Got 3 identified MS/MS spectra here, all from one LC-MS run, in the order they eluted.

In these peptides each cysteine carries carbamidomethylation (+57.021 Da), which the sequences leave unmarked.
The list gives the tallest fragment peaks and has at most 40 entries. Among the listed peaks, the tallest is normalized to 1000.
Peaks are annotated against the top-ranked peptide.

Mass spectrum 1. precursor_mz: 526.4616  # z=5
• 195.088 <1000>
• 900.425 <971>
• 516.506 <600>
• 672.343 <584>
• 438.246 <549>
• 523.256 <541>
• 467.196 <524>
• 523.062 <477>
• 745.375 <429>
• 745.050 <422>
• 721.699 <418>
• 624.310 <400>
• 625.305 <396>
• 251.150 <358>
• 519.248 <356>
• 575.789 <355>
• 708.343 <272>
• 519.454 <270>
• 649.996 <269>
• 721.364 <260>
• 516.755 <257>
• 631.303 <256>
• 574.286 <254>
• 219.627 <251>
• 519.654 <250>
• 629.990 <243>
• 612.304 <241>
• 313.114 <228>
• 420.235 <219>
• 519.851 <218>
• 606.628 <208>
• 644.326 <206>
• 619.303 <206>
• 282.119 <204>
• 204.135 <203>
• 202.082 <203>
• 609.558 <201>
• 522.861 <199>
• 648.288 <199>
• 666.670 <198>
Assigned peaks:
| m/z | ion |
|---|---|
| 195.088 | b2 |
| 204.135 | y2 |
| 219.627 | y4(2+) |
| 282.119 | b3 |
| 420.235 | y4-18 |
| 438.246 | y4 |
| 467.196 | b5 |
| 522.861 | p-18(5+) |
| 523.062 | p-17(5+) |
| 624.310 | y6 |
| 631.303 | b17(3+) |
| 644.326 | y11(2+) |
| 672.343 | y18(3+) |
| 721.364 | y19(3+) |
| 721.699 | y19(3+) 13C |
| 745.050 | y20(3+) |
Match: GHSNAFQDRLGASQERHLGEPHGK, probability 90%
Species: Homo sapiens

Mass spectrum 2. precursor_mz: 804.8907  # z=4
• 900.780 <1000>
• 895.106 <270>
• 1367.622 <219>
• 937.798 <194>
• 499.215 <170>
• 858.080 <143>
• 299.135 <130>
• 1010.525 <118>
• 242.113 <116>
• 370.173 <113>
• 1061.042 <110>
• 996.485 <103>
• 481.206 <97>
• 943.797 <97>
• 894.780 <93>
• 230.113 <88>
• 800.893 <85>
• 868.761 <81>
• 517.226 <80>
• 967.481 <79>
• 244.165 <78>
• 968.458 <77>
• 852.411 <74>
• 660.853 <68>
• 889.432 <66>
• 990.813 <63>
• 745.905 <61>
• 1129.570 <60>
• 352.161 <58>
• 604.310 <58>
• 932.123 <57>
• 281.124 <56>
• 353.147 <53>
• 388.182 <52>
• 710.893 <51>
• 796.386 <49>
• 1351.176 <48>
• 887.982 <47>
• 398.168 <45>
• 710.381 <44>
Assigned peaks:
| m/z | ion |
|---|---|
| 230.113 | b3 |
| 242.113 | PGS internal |
| 299.135 | b4-18 |
| 370.173 | b5-18 |
| 388.182 | b5 |
| 499.215 | b6-18 |
| 517.226 | b6 |
| 604.310 | y11(2+) |
| 660.853 | y12(2+) |
| 710.381 | y13(2+) |
| 745.905 | y14(2+) |
| 887.982 | y17(2+) |
| 900.780 | y26(3+) |
| 943.797 | y27(3+) |
| 967.481 | y28(3+) |
| 996.485 | y29(3+) |
| 1010.525 | y19(2+) |
| 1061.042 | y20(2+) |
| 1129.570 | y21(2+) |
Match: GATSAEPGSSNHTNMGNLAVLSQGNTSSSRRK, probability 90%
Species: Homo sapiens

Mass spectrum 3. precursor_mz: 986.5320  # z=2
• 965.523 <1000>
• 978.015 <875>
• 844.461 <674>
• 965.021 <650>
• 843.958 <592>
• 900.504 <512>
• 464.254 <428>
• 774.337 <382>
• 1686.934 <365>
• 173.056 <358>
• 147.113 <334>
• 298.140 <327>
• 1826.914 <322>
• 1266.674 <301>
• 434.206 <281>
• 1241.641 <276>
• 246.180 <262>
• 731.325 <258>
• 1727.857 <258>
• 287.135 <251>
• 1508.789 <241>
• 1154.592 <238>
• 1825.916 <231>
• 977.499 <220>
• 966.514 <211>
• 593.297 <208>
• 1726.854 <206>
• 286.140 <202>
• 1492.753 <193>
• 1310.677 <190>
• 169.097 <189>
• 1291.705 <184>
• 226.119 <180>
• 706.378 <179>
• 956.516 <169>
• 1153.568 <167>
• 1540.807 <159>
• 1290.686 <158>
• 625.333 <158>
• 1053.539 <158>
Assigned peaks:
| m/z | ion |
|---|---|
| 147.113 | y1 |
| 169.097 | PA internal |
| 173.056 | b1 |
| 246.180 | y2 |
| 286.140 | b2 |
| 298.140 | PAE internal |
| 464.254 | y4 |
| 593.297 | y5 |
| 625.333 | b11-17(2+) |
| 706.378 | y6 |
| 843.958 | y15(2+) |
| 844.461 | y15(2+) 13C |
| 900.504 | y16(2+) |
| 978.015 | p-17(2+) |
| 1153.568 | b10 |
| 1266.674 | b11 |
| 1290.686 | y11 |
| 1508.789 | b13 |
| 1686.934 | y15 |
| 1726.854 | b15 |
| 1727.857 | b15 13C |
| 1825.916 | b16 |
| 1826.914 | b16 13C |
Match: [Carbamyl]-ELPAEVVERSILESMVK, probability 90%
Species: Homo sapiens

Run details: Taxon: Homo sapiens. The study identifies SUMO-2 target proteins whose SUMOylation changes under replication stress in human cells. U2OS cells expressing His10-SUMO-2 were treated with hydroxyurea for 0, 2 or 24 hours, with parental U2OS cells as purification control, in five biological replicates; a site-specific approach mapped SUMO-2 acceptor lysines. Conditions of this sample: strain: U2OS; treatment: hydroxyurea; time: 2 h; extract: His10-SUMO-2 conjugate purification (denaturing). Proteins were digested with trypsin. Acquired with HCD fragmentation.